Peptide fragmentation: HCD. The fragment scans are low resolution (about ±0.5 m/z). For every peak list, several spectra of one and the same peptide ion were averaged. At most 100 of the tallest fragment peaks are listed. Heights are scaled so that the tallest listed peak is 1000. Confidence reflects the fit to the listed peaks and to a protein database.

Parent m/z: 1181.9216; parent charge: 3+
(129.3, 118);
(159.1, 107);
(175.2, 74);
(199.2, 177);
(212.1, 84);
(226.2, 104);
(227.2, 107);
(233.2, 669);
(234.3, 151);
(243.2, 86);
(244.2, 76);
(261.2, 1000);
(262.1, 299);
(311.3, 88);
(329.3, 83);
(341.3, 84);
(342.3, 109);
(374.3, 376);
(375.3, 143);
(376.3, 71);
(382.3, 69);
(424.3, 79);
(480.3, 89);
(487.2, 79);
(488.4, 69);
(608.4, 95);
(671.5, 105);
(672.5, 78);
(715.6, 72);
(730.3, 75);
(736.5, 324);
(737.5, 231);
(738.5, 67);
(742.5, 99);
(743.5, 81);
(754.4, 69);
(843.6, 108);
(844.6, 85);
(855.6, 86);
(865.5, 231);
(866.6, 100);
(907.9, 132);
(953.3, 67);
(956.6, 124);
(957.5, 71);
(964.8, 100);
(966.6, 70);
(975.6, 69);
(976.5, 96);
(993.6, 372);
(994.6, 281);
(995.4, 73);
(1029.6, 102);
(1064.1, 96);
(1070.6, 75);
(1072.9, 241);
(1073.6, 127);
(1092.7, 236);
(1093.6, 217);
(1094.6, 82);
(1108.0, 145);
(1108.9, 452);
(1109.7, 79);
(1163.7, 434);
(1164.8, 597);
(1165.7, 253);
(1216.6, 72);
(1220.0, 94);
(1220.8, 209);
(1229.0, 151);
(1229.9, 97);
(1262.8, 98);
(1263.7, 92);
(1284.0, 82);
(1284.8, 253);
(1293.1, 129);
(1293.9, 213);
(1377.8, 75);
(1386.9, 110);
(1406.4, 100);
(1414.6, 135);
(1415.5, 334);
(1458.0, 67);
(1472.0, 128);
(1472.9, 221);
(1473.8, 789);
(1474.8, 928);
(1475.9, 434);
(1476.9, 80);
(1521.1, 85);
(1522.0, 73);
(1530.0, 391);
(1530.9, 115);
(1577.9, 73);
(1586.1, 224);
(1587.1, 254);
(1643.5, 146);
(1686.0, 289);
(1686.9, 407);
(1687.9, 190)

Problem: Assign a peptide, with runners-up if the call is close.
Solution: FLIIDDGWQQIASENKPDPNVAVQEGAQFASR, 99%

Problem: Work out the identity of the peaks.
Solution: {"261.2": "b2", "1473.8": "y14", "233.2": "a2", "1164.8": "y22^2", "1163.7": "y11", "374.3": "b3", "993.6": "y9", "736.5": "y7", "1686.0": "y16", "994.6": "y9 M+1", "1072.9": "y20^2", "1092.7": "y10", "865.5": "y8", "1586.1": "y29^2", "1229.0": "y23^2", "1108.0": "y21^2", "1414.6": "y26^2", "907.9": "y17^2", "1293.1": "y24^2", "1472.0": "y27^2", "843.6": "y16^2", "159.1": "immonium W", "866.6": "y8 M+1", "964.8": "y18^2", "1262.8": "y12", "976.5": "y9-NH3", "608.4": "y5", "1263.7": "y12 M+1", "480.3": "y4", "243.2": "b2-H2O", "1070.6": "b9-H2O", "175.2": "y1", "715.6": "y20^3", "1216.6": "b10"}